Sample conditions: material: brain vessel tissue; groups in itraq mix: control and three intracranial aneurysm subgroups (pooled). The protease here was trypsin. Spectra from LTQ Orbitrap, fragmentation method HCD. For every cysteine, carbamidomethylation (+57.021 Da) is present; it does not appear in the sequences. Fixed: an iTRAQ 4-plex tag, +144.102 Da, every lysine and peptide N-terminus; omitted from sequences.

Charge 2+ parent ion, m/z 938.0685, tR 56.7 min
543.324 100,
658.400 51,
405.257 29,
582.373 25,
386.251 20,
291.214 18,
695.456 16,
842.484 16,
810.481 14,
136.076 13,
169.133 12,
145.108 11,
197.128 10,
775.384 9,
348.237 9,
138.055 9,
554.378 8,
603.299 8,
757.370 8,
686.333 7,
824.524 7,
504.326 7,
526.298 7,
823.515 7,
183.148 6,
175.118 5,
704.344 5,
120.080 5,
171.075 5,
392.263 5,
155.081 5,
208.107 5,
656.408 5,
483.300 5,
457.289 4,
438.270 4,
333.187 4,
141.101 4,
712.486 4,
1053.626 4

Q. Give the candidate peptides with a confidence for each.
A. LQPVLQPLPSPGVGGK
Est. probability: 99%

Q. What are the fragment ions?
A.
mz,ion
291.214,y1
348.237,y2
405.257,y3
504.326,y4
658.400,y6
842.484,y8
386.251,b2
483.300,b3
582.373,b4
695.456,b5
823.515,b6
554.378,a4
155.081,internal PG
169.133,internal PV-CO
197.128,internal PV
438.270,internal QPVL
145.108,tag ion

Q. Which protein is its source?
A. Collagen alpha-3(VI) chain (COL6A3, P12111), residues 1216 to 1231.

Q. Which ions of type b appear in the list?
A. b2, b3, b4, b5 and b6.